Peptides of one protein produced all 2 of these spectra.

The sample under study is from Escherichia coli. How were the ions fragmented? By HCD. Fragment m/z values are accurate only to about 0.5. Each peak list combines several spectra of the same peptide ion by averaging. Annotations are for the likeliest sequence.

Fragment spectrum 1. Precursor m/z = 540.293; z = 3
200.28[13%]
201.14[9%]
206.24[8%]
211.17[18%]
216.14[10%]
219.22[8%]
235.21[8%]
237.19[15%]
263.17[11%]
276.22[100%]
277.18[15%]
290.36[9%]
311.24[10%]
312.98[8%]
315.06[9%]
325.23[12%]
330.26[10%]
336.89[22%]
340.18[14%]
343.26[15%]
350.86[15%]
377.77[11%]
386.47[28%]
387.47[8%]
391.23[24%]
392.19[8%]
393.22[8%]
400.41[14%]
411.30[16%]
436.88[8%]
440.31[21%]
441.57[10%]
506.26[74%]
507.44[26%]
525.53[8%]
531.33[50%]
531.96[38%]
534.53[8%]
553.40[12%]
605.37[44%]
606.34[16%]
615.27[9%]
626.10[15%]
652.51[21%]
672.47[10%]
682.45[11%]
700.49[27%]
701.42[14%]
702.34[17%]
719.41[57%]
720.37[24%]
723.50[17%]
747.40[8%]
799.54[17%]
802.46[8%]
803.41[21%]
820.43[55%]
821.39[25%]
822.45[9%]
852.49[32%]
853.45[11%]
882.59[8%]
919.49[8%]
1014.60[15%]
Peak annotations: y2 +TR (276.22); y3 +D (391.23); y4 +D (506.26); y5 +V (605.37); y6 +N (719.41); y7 +T (820.43); y8 +V (919.49); b2 +AK (200.28); b5 +HPL(+6) (553.40); b6 +F (700.49); b6²⁺ (350.86); b7 +V (799.54); b7²⁺ (400.41); b9 +TN (1014.60); y6-NH3 (702.34); y7-H2O (802.46); y7-NH3 (803.41); b6-H2O (682.45); b8-H2O (882.59); b12²⁺ or a6 (672.47); precursor-H2O³⁺ (534.53); y3 isotope (392.19); y4 isotope (507.44); y5 isotope (606.34); b6 isotope (701.42); y6 isotope (720.37); y7 isotope (821.39)
Best candidate: AKHPL(+6)FVTNVDDTR
How sure: very high, 99%

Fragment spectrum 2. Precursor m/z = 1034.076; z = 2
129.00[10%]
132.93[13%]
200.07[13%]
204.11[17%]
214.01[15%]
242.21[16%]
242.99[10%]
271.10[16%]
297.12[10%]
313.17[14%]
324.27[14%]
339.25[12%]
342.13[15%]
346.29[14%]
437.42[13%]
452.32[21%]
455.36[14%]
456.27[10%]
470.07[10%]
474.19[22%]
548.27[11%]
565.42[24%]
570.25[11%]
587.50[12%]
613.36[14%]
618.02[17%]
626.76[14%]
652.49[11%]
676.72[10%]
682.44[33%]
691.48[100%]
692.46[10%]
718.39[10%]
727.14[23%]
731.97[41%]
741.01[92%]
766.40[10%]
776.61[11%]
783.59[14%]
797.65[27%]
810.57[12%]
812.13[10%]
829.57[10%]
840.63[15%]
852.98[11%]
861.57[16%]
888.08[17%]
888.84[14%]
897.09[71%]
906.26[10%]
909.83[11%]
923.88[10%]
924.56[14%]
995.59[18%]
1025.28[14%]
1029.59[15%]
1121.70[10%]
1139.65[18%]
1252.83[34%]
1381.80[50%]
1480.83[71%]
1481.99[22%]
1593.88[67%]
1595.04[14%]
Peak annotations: y1 +N (132.93); y2 +A (204.11); y4 +AA (346.29); y5 +Q (474.19); b3 +KPL (339.25); b4 +I (452.32); b5 +I (565.42); b6 +S (652.49); b8 +GT (810.57); b9 +N (924.56); b10 +A (995.59); b12 +GS (1139.65); b13 +L (1252.83); b14 +E (1381.80); b15 +V (1480.83); b15²⁺ (741.01); b16 +I (1593.88); b16²⁺ (797.65); b17²⁺ +Q (861.57); b18²⁺ +A (897.09); y6-NH3 (570.25); b7-H2O (691.48); b12-H2O (1121.70); b14-H2O²⁺ (682.44); b15-H2O²⁺ (731.97); precursor-H2O²⁺ (1025.28); b15 isotope (1481.99); b16 isotope (1595.04)
Best candidate: KPLIISGTNAGSLEVIQAAAN
How sure: very high, 99%

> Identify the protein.
NADH-quinone oxidoreductase subunit G (nuoG, P33602).

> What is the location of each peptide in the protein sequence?
AKHPLFVTNVDDTR (425-438), KPLIISGTNAGSLEVIQAAAN (495-515).

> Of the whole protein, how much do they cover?
Residue count: 35 covered of 908 total (4%).